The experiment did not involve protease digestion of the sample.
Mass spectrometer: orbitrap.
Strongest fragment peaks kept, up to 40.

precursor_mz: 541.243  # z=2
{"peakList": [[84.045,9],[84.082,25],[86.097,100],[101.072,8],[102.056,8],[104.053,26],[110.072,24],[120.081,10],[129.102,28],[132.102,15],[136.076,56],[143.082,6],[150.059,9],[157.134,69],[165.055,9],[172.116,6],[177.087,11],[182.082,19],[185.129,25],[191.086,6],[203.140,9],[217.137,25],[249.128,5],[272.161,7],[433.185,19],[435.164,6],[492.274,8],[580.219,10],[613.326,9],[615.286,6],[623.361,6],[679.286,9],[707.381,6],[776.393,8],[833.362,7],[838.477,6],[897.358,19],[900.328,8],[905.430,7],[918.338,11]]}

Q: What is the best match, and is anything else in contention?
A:
#1 ALSMVM[Oxidation]HNY	99%

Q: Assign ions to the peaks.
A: 182.082 -> y1 +Y; 433.185 -> y3 +HN; 580.219 -> y4 +M[Oxidation]; 679.286 -> y5 +V; 897.358 -> y7 +SM; 185.129 -> b2 +AL; 272.161 -> b3 +S; 615.286 -> y5-CH4SO; 833.362 -> y7-CH4SO; 157.134 -> a2; 86.097 -> immonium L/I; 104.053 -> immonium M; 110.072 -> immonium H; 136.076 -> immonium Y

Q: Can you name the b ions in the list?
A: b2 and b3.

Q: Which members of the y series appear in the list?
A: y1, y3, y4, y5 and y7.

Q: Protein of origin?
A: Retroelement silencing factor 1 (RESF1, Q9HCM1), residues 737 to 745.

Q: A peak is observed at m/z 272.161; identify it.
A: Assignment for m/z 272.161: b3, i.e. the first 3 residues (ALS), charge 1+.